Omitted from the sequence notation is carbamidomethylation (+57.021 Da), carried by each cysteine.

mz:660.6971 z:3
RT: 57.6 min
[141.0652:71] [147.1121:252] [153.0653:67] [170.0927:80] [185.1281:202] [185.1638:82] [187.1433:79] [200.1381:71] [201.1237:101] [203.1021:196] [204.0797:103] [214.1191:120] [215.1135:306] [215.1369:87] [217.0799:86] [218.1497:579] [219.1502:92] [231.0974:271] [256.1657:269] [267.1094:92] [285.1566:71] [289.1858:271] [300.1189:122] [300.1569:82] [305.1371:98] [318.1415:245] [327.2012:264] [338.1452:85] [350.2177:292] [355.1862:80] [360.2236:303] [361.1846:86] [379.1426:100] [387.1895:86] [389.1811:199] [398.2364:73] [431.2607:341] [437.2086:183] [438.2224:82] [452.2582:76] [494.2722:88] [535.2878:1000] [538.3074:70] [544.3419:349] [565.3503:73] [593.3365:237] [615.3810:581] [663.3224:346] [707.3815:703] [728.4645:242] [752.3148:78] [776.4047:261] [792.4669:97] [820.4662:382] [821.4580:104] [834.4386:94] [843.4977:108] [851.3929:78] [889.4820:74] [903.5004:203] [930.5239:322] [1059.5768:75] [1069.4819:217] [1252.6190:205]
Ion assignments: y1 = 147.1121 | y2 = 218.1497 | y3 = 289.1858 | y4 = 360.2236 | y5 = 431.2607 | y6 = 544.3419 | y7 = 615.3810 | y8 = 728.4645 | y9 = 843.4977 | y10 = 930.5239 | b3 = 350.2177 | b5 = 494.2722 | b6 = 593.3365 | b8 = 707.3815 | b9 = 820.4662 | b13 = 1252.6190 | y2-H2O = 200.1381 | y2-NH3 = 201.1237 | b10-H2O = 903.5004 | b10-H2O++ = 452.2582 | a2 = 185.1638 | a9 = 792.4669 | internal-IA = 185.1281 | internal-IT-CO = 187.1433 | internal-TE-CO = 203.1021 | internal-GVG = 214.1191 | internal-IT = 215.1369 | internal-ES = 217.0799 | internal-TE = 231.0974 | internal-ALA = 256.1657 | internal-AAAA = 285.1566 | internal-DIA = 300.1569 | internal-VGGI = 327.2012 | internal-SDIA = 387.1895
Assignment: LVHSGVGGITESDIALAAAAK (firm)
Modifications: none
Chemical formula: C86H146N24O29
Precursor error: +0.4 ppm
Explained intensity: 62%
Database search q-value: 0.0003
Protein: Translation initiation factor IF-2 (infB, A0A1I7NTP5)
Protein positions: 755-775
Residues whose order the peaks leave open: L1-H3, S4-G5, T10-E11

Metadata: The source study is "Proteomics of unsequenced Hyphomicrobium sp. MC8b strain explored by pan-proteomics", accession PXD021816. The origin of the sample is Hyphomicrobium sp. MC8b. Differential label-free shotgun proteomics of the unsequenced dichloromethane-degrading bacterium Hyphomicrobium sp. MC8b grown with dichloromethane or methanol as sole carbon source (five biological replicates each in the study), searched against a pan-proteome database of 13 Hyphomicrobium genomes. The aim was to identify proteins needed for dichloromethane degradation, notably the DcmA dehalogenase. Peptides were generated by digestion with trypsin. Analysis was carried out on Q Exactive HF.